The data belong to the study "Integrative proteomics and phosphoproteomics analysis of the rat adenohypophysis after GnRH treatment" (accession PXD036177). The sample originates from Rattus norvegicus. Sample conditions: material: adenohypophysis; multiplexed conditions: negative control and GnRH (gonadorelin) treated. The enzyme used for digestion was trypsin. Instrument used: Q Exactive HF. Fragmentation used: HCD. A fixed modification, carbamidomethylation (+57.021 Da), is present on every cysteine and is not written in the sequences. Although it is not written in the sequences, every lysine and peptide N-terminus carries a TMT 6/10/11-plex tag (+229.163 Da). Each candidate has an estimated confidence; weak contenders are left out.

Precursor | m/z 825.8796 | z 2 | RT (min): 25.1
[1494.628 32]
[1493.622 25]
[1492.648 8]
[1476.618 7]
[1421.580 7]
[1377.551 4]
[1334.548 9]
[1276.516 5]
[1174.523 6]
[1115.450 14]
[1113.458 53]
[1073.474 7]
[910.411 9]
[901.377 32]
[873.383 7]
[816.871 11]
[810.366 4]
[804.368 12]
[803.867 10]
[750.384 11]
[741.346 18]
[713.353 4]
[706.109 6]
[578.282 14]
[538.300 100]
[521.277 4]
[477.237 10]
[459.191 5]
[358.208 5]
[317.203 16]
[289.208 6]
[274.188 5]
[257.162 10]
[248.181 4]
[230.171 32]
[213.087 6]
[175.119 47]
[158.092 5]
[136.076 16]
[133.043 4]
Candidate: SCTYCPDYTVR
Match confidence: secure
Competing matches: none close
PTMs: only the fixed ones | Calculated mass: 1649.7381 Da | Precursor mass error: +4.0 ppm | Explained intensity: 76% | Protein's organism: Rattus norvegicus | Neutral mass: 1649.745 Da
Fragment annotation: C(cam) immonium 133.043; Y immonium 136.076; y(1)-NH3 158.092; y(1) 175.119; PD internal 213.087; tag ion 230.171; y(2)-NH3 257.162; y(2) 274.188; a(1) 289.208; b(1) 317.203; y(3)-NH3 358.208; b(2) 477.237; y(4)-NH3 521.277; y(4) 538.300; b(3) 578.282; a(4) 713.353; b(4) 741.346; y(6) 750.384; parent-H2O++ 816.871; a(5) 873.383; b(5) 901.377; y(7) 910.411; y(8) 1073.474; b(7) 1113.458; y(9) 1174.523; b(8) 1276.516; y(10) 1334.548